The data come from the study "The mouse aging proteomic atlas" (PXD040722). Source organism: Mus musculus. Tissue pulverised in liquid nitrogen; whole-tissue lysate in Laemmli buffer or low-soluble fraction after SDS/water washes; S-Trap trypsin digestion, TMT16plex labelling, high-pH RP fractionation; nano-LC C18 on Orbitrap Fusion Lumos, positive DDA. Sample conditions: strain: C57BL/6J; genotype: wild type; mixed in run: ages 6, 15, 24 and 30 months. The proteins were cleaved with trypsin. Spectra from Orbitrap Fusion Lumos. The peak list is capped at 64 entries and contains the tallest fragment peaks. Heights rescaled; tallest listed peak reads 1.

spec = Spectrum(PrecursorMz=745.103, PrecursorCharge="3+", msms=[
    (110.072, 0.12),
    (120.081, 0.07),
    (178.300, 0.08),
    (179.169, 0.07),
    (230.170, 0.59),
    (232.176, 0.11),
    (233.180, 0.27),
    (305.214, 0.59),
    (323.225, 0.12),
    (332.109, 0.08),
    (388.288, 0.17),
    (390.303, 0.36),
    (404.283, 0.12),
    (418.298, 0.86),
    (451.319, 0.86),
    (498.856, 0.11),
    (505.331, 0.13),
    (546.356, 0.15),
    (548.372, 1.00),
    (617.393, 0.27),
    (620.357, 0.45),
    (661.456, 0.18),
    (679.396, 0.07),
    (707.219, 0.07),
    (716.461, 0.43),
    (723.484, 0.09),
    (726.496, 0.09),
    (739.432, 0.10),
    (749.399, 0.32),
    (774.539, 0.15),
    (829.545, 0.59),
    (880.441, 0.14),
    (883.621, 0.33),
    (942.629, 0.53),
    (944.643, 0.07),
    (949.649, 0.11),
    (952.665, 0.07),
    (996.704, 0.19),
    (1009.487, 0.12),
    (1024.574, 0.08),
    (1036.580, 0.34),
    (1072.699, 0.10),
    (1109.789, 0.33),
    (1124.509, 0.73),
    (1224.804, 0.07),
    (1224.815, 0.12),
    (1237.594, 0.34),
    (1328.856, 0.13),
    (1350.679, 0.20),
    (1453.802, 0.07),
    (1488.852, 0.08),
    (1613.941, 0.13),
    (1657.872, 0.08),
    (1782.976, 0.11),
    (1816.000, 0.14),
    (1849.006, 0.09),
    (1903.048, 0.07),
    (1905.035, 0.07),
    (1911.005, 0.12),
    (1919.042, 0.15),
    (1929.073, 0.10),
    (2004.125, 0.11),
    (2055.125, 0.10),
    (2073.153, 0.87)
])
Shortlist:
  [TMTpro]-ISDEMEDIIK[TMTpro]K[TMTpro] (near certain)
Modifications: a TMTpro tag on the N-terminus, a TMTpro tag on K10 and a TMTpro tag on K11; Theoretical neutral mass: 2232.2857 Da; Bonds covered: 10 of 10; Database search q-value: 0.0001; Source protein: Gamma-glutamylcyclotransferase (Ggct, Q9D7X8); Position in protein: 172-182; Organism: Mus musculus; Observed mass: 2232.287 Da
Peak labels: 451.32 y1 +K[TMTpro]; 883.62 y2 +K[TMTpro]; 996.70 y3 +I; 498.86 y3^2; 1109.79 y4 +I; 1224.82 y5 +D; 1613.94 y8 +EME; 1816.00 y10 +SD; 418.30 b1 +[TMTpro]-I; 505.33 b2 +S; 620.36 b3 +D; 749.40 b4 +E; 880.44 b5 +M; 1009.49 b6 +E; 1124.51 b7 +D; 1237.59 b8 +I; 1350.68 b9 +I; 1782.98 b10 +K[TMTpro]; 390.30 a1; 739.43 precursor-NH3^3; 332.11 int SDE; 305.21 intact tag